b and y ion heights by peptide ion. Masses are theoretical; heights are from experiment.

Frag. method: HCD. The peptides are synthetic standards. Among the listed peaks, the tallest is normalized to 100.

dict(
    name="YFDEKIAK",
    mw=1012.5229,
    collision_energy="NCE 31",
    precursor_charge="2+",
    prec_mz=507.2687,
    productMz=[147.1128, 218.1499, 311.1390, 331.2340, 426.1660, 555.2086, 683.3035, 796.3876, 867.4247],
    rel_int=[100.0, 83.0, 11.0, 36.0, 20.0, 45.0, 31.0, 29.0, 27.0],
    label=["y1", "y2", "b2", "y3", "b3", "b4", "b5", "b6", "b7"]
)

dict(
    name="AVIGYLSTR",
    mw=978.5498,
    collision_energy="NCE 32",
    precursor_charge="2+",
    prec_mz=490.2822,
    productMz=[171.1128, 175.1190, 276.1666, 284.1969, 320.1767, 341.2183, 363.1987, 405.2294, 476.2827, 639.3461, 696.3675, 809.4516],
    rel_int=[53.0, 6.0, 3.0, 4.0, 4.0, 4.0, 21.0, 5.0, 26.0, 22.0, 100.0, 59.0],
    label=["b2", "y1", "y2", "b3", "y5^2+", "b4", "y3", "y7^2+", "y4", "y5", "y6", "y7"]
)

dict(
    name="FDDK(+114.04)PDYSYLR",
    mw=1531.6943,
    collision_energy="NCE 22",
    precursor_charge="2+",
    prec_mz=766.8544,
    productMz=[175.1190, 263.1026, 288.2030, 378.1296, 451.2664, 538.2984, 578.2933, 620.2675, 635.8068, 693.3203, 701.3617, 816.3887, 832.3472, 913.4414, 995.4105, 1155.5793, 1270.6062, 1358.5900],
    rel_int=[2.0, 2.0, 2.0, 3.0, 2.0, 8.0, 17.0, 58.0, 22.0, 7.0, 7.0, 3.0, 3.0, 100.0, 6.0, 3.0, 3.0, 2.0],
    label=["y1", "b2", "y2", "b3", "y3", "y4", "y8^2+", "b4", "y9^2+", "y10^2+", "y5", "y6", "b6", "y7", "b7", "y8", "y9", "b10"]
)

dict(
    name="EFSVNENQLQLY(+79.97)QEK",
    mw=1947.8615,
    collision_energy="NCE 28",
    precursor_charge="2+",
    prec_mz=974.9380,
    productMz=[147.1128, 276.1554, 364.1503, 404.2140, 647.2437, 760.3277, 888.3863, 1001.4703, 1243.5719, 1372.6144, 1486.6573],
    rel_int=[15.0, 13.0, 11.0, 11.0, 73.0, 100.0, 21.0, 73.0, 60.0, 16.0, 72.0],
    label=["y1", "y2", "b3", "y3", "y4", "y5", "y6", "y7", "y9", "y10", "y11"]
)

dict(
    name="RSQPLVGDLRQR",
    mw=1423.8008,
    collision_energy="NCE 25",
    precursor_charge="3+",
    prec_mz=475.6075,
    productMz=[286.6850, 291.6715, 372.1990, 582.3358, 625.8518, 634.8571, 853.4526],
    rel_int=[100.0, 2.4, 4.9, 2.4, 2.4, 7.3, 41.5],
    label=["y4^2+", "b5^2+", "b3", "b5", "b11^2+", "y11^2+", "b8"]
)